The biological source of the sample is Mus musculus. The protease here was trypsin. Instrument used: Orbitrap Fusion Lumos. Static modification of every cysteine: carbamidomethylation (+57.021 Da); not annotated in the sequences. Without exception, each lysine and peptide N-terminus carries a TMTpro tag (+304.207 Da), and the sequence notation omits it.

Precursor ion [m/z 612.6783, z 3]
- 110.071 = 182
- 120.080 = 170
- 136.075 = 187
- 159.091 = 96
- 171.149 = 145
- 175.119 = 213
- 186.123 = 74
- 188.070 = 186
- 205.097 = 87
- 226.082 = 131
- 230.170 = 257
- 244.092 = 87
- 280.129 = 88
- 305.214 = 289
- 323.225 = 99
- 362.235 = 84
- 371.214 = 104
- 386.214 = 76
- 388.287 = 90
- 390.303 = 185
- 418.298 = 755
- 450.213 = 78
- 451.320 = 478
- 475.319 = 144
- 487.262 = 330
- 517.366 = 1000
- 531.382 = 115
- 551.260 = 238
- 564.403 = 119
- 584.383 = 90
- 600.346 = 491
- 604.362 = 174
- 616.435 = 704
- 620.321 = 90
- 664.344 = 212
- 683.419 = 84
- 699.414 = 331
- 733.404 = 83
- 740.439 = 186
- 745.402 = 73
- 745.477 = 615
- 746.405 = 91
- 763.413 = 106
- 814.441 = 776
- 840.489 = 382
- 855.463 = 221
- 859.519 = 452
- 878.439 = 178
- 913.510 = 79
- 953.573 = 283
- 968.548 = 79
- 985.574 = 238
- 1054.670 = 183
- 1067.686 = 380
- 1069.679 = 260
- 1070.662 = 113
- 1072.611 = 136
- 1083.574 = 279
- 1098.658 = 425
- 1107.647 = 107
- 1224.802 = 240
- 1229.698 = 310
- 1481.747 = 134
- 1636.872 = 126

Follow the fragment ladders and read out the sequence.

For precursor m/z 612.6783 and charge 3+: neutral mass 1835.013 Da.

In the y series, reading runs from the C-terminus and begins at water plus a proton (19.018):
y1 175.119: +156.101 = R
y3 450.213: +275.094 = maybe M(+15.99) + Q; order not shown
y4 551.260: +101.047 = T
y5 664.344: +113.084 = L/I
y6 763.413: +99.069 = V
y7 878.439: +115.026 = D
From the final y ion to the full peptide (MH+): 957.58 = a stretch of undetermined residues

b ions, from the N-terminus, starting at a proton (1.007):
b1 418.298: +417.291 = L/I with the terminal +304.21
b2 517.366: +99.068 = V
b3 616.435: +99.069 = V
b4 745.477: +129.042 = E
b5 859.519: +114.042 = N

Between the cleavages of b 859.519 and y 878.439, by the precursor mass: 99.07 = V

That gives LVVENVDVLT<gap 275.094>R; these steps do not settle the rest. L stands for leucine or isoleucine, which have the same mass.

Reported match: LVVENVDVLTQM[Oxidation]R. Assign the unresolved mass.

275.094: QM[Oxidation], 275.094 by calculation
Whole peptide: calculated 1835.015 Da, measured 1835.013.

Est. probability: 99%
Fragment matches:
y1: 175.119
y3: 450.213
y4: 551.260
y5: 664.344
y6: 763.413
y7: 878.439
b1: 418.298
b2: 517.366
b3: 616.435
b4: 745.477
b5: 859.519
y3-64: 386.214
y4-64: 487.262
y5-64: 600.346
y6-64: 699.414
y6-18: 745.402
y7-64: 814.441
y8-64: 913.510
a1: 390.303
whole tag: 305.214